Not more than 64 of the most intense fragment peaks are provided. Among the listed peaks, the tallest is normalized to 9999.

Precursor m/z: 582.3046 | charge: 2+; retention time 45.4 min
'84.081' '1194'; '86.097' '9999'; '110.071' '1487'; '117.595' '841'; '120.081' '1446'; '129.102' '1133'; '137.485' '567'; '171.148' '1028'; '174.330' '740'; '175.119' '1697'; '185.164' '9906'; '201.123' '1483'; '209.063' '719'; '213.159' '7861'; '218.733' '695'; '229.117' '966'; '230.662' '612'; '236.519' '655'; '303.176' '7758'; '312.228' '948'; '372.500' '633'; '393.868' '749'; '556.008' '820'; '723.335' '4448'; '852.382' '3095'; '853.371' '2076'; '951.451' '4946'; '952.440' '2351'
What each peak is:
175.119,y1
303.176,y2
723.335,y6
852.382,y7
951.451,y8
213.159,b2
312.228,b3
185.164,a2
201.123,internal-VE-CO
229.117,internal-VE
86.097,Imm-L/I
120.081,Imm-F
Ranked matches:
1) IVVEGFTDQR | 0.99
Mods: none
Elemental formula: C51H82N14O17
Precursor mass error: -3.1 ppm
Explained intensity: 77%
Backbone bonds with an ion: 5 of 9
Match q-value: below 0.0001
Organism: Nitrospira moscoviensis
Precursor neutral mass: 1162.595 Da

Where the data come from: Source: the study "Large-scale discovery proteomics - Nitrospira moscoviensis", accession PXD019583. Species of origin: Nitrospira moscoviensis. The protease used was trypsin. Spectra from Q Exactive.